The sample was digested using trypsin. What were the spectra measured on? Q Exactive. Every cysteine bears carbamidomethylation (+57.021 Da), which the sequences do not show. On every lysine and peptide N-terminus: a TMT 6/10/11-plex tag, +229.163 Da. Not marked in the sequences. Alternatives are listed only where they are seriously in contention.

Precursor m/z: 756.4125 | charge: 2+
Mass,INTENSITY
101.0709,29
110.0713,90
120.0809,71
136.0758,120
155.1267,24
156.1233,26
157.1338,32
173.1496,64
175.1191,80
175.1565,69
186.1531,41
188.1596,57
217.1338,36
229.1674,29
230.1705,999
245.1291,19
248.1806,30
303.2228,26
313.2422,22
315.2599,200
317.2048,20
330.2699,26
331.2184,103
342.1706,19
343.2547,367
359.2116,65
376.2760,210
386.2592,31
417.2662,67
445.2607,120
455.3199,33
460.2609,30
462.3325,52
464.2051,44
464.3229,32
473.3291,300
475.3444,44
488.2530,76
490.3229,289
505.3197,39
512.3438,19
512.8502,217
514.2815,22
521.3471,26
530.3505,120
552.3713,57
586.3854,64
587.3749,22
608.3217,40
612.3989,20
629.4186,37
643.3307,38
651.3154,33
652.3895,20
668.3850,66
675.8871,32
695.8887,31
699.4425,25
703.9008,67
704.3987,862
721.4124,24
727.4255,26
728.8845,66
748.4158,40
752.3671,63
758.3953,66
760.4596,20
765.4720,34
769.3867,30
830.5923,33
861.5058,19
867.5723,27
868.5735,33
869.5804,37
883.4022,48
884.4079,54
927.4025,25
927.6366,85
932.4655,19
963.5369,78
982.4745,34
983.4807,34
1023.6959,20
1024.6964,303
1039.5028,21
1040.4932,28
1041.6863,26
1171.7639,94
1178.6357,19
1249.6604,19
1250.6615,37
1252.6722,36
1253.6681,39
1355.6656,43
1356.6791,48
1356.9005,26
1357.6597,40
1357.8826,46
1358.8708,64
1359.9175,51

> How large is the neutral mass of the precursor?
1510.810 Da, calculated as (m/z − 1.00728) × 2.

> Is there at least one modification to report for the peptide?
No, nothing to report.

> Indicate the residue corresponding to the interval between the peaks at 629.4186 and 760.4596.
The spacing comes out at 131.0410. That corresponds to methionine (M), residue mass 131.0405.

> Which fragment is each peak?
y1 +K = 376.2760 | y2 +P = 473.3291 | y3 +G = 530.3505 | y4 +V = 629.4186 | y5 +M = 760.4596 | y6 +T = 861.5058 | b1 +E = 359.2116 | b2 +E = 488.2530 | b3 +Y = 651.3154 | b4 +T = 752.3671 | b5 +M = 883.4022 | b6 +V = 982.4745 | b7 +G = 1039.5028 | y2-H2O = 455.3199 | a1 = 331.2184 | a2 = 460.2609 | immonium Y = 136.0758 | intact tag = 230.1705 | b5+i = 884.4079 | b6+i = 983.4807

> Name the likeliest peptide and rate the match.
* EEYTMVGPK, probability 99%

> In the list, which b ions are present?
b1, b2, b3, b4, b5, b6 and b7.

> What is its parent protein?
Complement factor H (CFH, A0A8C0S2A6), residues 718 to 726.